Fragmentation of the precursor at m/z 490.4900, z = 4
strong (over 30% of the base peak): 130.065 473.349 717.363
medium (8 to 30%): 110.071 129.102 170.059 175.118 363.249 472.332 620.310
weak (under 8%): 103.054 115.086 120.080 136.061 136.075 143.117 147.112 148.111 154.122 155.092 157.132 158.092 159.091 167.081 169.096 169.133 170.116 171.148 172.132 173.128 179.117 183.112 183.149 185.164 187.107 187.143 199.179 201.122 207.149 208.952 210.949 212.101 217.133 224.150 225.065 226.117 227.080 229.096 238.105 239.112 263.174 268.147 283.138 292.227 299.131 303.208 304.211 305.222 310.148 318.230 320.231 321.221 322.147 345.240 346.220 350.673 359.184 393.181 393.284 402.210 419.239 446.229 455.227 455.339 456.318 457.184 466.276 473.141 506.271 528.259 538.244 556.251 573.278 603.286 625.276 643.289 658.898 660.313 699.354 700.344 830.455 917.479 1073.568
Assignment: HTAM[+15.9949]VSWGGVSIPNSPFR
Confidence: probable
PTMs: oxidation on M4 | Formula: C87H131N25O25S | Calculated monoisotopic mass: 1957.9469 Da | Mass error: -8.1 ppm | Protein match: Filamin-A (FLNA, P21333) | Location: 743-760 | Organism: Homo sapiens | Neutral mass: 1957.931 Da | Order taken from the database: H1-T2, W7-G8, G9-V10, P16-F17
Interpreted peaks:
y1	175.12
y3	419.24
y4	506.27
y5	620.31
y6	717.36
y6 2+	359.18
y7	830.46
y8	917.48
y10	1073.57
b2	239.11
b3	310.15
b4	457.18
b4 2+	229.10
b5	556.25
b6	643.29
b6 2+	322.15
y1-NH3	158.09
y3-NH3	402.21
y5-NH3	603.29
y6-H2O	699.35
y6-NH3	700.34
y6-NH3 2+	350.67
b5-H2O	538.24
b6-H2O	625.28
a5	528.26
internal PNS	299.13
imm. H	110.07
imm. F	120.08
imm. W	159.09

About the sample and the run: The sample was sourced from Homo sapiens. The study maps proteome changes in primary human peripheral blood mononuclear cells upon inflammatory stimulation and subsequent dexamethasone treatment. This dataset holds the nuclear protein fraction of untreated control cells from three donors, each split into four fractions and measured twice. Sample details: material: peripheral blood mononuclear cells; treatment: untreated control; extract: nuclear proteins; method: Q Exactive LC-MS/MS. Digestion was done with trypsin. Fragmentation used: HCD.